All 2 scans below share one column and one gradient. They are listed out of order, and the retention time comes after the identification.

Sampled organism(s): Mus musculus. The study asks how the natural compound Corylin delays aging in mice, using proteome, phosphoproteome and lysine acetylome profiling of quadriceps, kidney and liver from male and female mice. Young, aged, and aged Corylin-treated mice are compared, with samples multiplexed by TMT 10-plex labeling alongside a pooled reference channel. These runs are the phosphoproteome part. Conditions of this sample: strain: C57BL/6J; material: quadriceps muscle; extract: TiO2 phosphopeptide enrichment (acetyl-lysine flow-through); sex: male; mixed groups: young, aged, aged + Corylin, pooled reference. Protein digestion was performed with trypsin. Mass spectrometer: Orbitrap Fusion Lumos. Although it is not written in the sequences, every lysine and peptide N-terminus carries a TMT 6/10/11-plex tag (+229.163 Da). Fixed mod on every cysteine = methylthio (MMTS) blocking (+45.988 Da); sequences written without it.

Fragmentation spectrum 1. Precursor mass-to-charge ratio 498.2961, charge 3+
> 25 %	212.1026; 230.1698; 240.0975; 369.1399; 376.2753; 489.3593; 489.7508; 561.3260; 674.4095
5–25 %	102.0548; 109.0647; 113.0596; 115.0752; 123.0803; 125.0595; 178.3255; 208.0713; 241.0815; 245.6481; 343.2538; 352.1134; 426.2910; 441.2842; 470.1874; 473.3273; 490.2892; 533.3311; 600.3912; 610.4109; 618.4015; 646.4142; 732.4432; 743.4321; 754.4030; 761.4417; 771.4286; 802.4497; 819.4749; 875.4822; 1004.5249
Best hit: LM(ox)ALSNEIK (fairly confident, 90%)
Marked peaks: 376.2753 (y1) | 561.3260 (b3) | 489.3593 (y2) | 230.1698 (intact tag) | 674.4095 (b4) | 490.2892 (b2) | 343.2538 (b1) | 533.3311 (a3) | 618.4015 (y3) | 819.4749 (y5) | 732.4432 (y4) | 761.4417 (b5) | 875.4822 (b6) | 426.2910 (b2-CH4SO) | 802.4497 (y5-NH3) | 743.4321 (b5-H2O) | 600.3912 (y3-H2O) | 1004.5249 (b7) | 646.4142 (a4) | 610.4109 (b4-CH4SO) | 102.0548 (immonium E)
RT (min): 55.7

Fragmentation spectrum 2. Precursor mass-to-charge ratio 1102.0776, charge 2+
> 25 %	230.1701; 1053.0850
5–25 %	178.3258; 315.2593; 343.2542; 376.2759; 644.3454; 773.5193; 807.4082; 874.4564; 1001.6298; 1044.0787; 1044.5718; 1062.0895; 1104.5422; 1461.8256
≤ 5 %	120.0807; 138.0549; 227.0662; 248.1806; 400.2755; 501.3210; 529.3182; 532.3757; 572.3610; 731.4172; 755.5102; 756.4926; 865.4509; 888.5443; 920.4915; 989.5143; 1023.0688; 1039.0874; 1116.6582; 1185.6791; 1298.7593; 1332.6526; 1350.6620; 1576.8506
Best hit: IGEDYIS(ph)DLDQLRK (confident, 99%)
Marked peaks: 1053.0850 (prec-H3PO4^2+) | 230.1701 (intact tag) | 644.3454 (b4) | 773.5193 (y4) | 1001.6298 (y6) | 376.2759 (y1) | 1104.5422 (b8-H3PO4) | 807.4082 (b5) | 315.2593 (a1) | 343.2542 (b1) | 1461.8256 (y10-H3PO4) | 756.4926 (y4-NH3) | 865.4509 (b13-H3PO4^2+) | 529.3182 (b3) | 1332.6526 (b10-H3PO4) | 1185.6791 (y8-H3PO4) | 501.3210 (a3) | 731.4172 (y10-H3PO4^2+) | 400.2755 (b2) | 920.4915 (b6) | 1576.8506 (y11-H3PO4) | 1116.6582 (y7) | 755.5102 (y4-H2O) | 1298.7593 (y9-H3PO4) | 532.3757 (y2) | 989.5143 (b7-H3PO4) | 888.5443 (y5)
RT (min): 69.7